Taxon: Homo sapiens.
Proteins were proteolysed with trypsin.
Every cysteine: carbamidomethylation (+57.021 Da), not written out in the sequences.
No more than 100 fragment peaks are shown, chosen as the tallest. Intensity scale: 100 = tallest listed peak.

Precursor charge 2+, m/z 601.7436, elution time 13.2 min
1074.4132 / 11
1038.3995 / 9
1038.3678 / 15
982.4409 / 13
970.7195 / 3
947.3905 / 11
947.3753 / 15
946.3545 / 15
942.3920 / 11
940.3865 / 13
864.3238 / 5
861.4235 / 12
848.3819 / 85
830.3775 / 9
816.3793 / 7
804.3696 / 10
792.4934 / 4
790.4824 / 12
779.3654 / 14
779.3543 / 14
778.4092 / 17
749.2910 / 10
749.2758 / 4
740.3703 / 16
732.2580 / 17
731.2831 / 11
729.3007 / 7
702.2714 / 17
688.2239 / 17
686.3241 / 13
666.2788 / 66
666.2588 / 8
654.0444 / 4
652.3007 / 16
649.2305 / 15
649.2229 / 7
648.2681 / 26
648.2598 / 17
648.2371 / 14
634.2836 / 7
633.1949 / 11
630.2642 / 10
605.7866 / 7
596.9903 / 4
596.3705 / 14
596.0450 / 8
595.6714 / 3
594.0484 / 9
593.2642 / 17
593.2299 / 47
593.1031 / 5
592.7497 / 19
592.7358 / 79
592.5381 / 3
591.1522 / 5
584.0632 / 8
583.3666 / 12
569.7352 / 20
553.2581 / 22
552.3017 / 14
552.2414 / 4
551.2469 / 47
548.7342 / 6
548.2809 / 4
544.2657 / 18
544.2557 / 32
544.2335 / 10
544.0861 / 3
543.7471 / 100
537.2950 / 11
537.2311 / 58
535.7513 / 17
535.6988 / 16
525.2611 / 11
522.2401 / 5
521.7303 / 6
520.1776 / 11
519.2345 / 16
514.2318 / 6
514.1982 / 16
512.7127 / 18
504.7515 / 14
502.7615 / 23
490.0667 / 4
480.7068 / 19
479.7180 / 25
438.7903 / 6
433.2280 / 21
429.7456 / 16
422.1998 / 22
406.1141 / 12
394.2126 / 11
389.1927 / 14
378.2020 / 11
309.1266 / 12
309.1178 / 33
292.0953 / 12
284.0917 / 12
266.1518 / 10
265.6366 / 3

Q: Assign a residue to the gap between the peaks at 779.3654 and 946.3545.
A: Observed 166.9891, residue mass 166.9984, matched to serine (S) with phosphorylation.

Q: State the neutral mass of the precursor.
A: 1201.473 Da; that is (m/z − 1.00728) times 2.

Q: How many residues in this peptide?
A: Residues: 9.

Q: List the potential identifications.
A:
1. QQS[Phospho]LETCEK (secure, 99%)

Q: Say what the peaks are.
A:
* 848.3819 = y7-98
* 592.7358 = parent-18(2+)
* 666.2788 = y5
* 537.2311 = y4
* 593.2299 = parent-17(2+)
* 648.2681 = y5-18
* 946.3545 = y7
* 1038.3678 = b8-18
* 648.2371 = b5-18
* 779.3654 = y6
* 406.1141 = b3-18
* 1074.4132 = y8
* 520.1776 = b4-17
* 749.2910 = b6-18
* 666.2588 = b5
* 649.2229 = b5-17

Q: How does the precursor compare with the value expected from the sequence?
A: We calculate m/z 601.7416, so the error is +3.3 ppm.

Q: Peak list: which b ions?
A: b5.

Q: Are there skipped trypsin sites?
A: Zero.

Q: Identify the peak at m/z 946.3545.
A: The signal at m/z 946.3545 corresponds to y7, namely the last 7 residues (SLETCEK), charge 1+.